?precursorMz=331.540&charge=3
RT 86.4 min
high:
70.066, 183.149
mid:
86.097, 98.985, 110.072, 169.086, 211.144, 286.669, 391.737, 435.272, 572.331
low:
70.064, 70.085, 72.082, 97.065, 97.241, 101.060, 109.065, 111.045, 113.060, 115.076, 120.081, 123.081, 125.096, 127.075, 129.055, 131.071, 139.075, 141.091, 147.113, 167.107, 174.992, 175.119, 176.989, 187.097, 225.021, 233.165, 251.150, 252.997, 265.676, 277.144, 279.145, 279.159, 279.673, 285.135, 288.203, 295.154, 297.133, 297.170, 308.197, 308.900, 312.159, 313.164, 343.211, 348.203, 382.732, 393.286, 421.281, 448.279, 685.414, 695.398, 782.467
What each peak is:
175.119	y1
288.203	y2
435.272	y3
572.331	y4
286.669	y4^2
685.414	y5
343.211	y5^2
782.467	y6
391.737	y6^2
448.279	y7^2
211.144	b2
308.197	b3
421.281	b4
279.673	b5^2
183.149	a2
393.286	a4
251.150	int(IH)
285.135	int(HF)
348.203	int(PIH)
70.064	imm P
86.097	imm L/I
110.072	imm H
120.081	imm F
ID: PLPIHFLR
How sure: 99%
Formula: C49H77N13O9
Cleavages seen: 7 of 7
Neutral mass: 991.598 Da
Order not fixed by the main ion series: none

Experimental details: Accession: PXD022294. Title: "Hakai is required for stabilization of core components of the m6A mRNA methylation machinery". The sample originates from Drosophila melanogaster. Sample details: strain: S2R+; material: cells; silac mix: Hakai knockdown (heavy) vs lacZ control knockdown (light), forward. Enzymatic digestion was performed using trypsin. Instrument used: Q Exactive Plus. Fragmentation used: HCD.